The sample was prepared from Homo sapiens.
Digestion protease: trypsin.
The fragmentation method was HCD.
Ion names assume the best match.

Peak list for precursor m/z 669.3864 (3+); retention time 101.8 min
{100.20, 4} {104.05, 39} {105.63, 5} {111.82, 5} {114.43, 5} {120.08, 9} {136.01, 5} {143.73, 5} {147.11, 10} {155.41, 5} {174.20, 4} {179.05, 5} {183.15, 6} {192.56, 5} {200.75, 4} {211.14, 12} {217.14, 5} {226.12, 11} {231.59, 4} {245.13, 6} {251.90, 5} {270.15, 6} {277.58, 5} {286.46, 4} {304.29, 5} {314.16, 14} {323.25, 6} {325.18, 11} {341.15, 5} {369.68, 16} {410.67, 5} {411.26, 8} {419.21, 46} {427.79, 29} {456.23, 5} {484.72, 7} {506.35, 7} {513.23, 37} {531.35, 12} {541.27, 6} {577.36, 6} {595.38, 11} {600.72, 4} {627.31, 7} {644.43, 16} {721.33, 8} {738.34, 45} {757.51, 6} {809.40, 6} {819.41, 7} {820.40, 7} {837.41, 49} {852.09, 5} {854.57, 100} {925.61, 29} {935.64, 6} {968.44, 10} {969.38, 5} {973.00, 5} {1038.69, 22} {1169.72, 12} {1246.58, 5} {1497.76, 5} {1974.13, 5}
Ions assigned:
y1	147.11
y5	531.35
y6	644.43
y7	757.51
y8	854.57
y8++	427.79
y9	925.61
y10	1038.69
y11	1169.72
b2	270.15
b4	513.23
b6	738.34
b7	837.41
int. PL-CO	183.15
int. PL	211.14
int. ML-CO	217.14
int. PQ	226.12
int. ML	245.13
int. PQV	325.18
int. QDP	341.15
int. PQVM	456.23
int. PLISIA	595.38
immonium M	104.05
Ranked matches:
1. (+42.01)-INQDPQVMLAPLISIALK (prob. 0.99)
Formula: C91H156N22O26S
Theoretical neutral mass: 2005.1282 Da
Precursor error: +4.6 ppm
Matched intensity: 63%
Cleavages seen: 11 of 17
Taxon: Homo sapiens